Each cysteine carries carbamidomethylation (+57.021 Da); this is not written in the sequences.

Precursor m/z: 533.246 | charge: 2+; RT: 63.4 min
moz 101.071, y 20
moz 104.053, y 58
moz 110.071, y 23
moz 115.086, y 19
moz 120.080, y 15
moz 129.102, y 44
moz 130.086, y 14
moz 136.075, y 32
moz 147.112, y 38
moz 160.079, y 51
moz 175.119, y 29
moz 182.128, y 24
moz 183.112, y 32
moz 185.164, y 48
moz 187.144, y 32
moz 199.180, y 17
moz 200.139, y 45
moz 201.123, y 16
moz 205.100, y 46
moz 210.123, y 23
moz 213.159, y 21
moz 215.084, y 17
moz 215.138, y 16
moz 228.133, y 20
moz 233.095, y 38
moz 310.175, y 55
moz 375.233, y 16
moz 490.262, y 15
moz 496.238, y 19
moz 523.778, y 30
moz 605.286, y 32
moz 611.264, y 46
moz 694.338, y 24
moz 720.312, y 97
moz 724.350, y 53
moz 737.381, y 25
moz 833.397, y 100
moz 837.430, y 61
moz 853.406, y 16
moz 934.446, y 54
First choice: MTIDDDLSR (secure)
Modified residues: none | Molecular formula: C42H72N12O18S | Theoretical neutral mass: 1064.4808 Da | Backbone bonds with an ion: 7 of 8 | Source protein: UPF0303 protein RL3365 (RL3365, Q1MDX5) | Organism: Rhizobium johnstonii | Measured neutral mass: 1064.477 Da | Order taken from the database: L7-S8
Labelled peaks:
m/z 104.053: imm M
m/z 175.119: y1
m/z 205.100: a2
m/z 215.084: b2-H2O
m/z 233.095: b2
m/z 375.233: y3
m/z 490.262: y4
m/z 605.286: y5
m/z 720.312: y6
m/z 833.397: y7
m/z 934.446: y8

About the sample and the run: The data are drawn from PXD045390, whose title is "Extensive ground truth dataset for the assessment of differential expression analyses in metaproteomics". Protein digestion was performed with trypsin. Acquisition details: instrument Orbitrap Exploris 480, fragmentation HCD.